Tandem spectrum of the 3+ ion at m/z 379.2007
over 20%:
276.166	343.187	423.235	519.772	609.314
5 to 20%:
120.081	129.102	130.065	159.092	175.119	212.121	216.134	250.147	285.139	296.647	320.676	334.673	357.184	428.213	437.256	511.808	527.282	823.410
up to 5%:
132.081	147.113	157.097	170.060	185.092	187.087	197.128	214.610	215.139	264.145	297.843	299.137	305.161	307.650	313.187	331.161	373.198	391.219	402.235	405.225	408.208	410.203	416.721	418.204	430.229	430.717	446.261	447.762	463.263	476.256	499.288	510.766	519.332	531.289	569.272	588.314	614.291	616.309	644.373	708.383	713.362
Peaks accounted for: 175.119 [y1] | 276.166 [y2] | 423.235 [y3] | 212.121 [y3++] | 609.314 [y4] | 305.161 [y4++] | 708.383 [y5] | 823.410 [y6] | 476.256 [y7++] | 519.772 [y8++] | 185.092 [b2] | 313.187 [b3] | 157.097 [b3++] | 428.213 [b4] | 214.610 [b4++] | 527.282 [b5] | 264.145 [b5++] | 713.362 [b6] | 357.184 [b6++] | 430.717 [b7++] | 405.225 [y3-H2O] | 296.647 [y4-NH3++] | 510.766 [y8-H2O++] | 410.203 [b4-H2O] | 499.288 [a5] | 373.198 [prec-H2O+++] | 216.134 [internal-SK] | 331.161 [internal-SKD] | 430.229 [internal-SKDV] | 120.081 [F immonium] | 159.092 [W immonium]
Likeliest peptide: PSKDVWFTR
Confidence: 99%
PTMs: none; Calculated monoisotopic mass: 1134.5822 Da; Error: -1.7 ppm; Intensity explained: 60%; Observed mass: 1134.580 Da; Residues whose order the peaks leave open: none

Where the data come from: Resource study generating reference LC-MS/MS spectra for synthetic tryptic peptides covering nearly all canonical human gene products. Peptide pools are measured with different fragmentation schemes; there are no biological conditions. Recorded for this sample: run type: standard. For these spectra the fragmentation method was HCD. No biological sample was used; the peptides were synthesised.